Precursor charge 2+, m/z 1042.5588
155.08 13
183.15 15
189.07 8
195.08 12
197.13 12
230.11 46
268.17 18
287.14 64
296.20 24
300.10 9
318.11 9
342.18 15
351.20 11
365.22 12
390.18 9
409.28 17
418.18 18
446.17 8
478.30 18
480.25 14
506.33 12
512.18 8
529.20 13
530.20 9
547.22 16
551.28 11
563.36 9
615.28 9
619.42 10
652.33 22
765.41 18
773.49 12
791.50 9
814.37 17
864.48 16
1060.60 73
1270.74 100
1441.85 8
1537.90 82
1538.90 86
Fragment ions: y4 = 480.25; y5 = 551.28; y6 = 652.33; y7 = 765.41; y8 = 864.48; y10 = 1060.60; y12 = 1270.74; y15 = 1537.90; b2 = 230.11; b3 = 287.14; b4 = 418.18; b5 = 547.22; b8 = 814.37; b5-H2O = 529.20; b5-NH3 = 530.20; a4 = 390.18; int PG = 155.08; int GM = 189.07; int PV = 197.13; int PGL = 268.17; int PVV = 296.20; int GME-H2O = 300.10; int GME = 318.11; int PGLP = 365.22; int IPVV = 409.28; int QGME = 446.17; int PGLPI = 478.30; int PIPVV = 506.33; int PIPVVI = 619.42; y15 iso1 = 1538.90
Top candidate: TQGMEPGLPIPVVITAFADK 0.99
PTMs: none
Mass error: +0.3 ppm
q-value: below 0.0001
Measured neutral mass: 2083.103 Da
Order taken from the database: T1-Q2, P6-L8, P9-I10, P11-V12, F17-K20

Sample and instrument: Proteolytic enzyme: trypsin. Acquisition instrument: Q Exactive.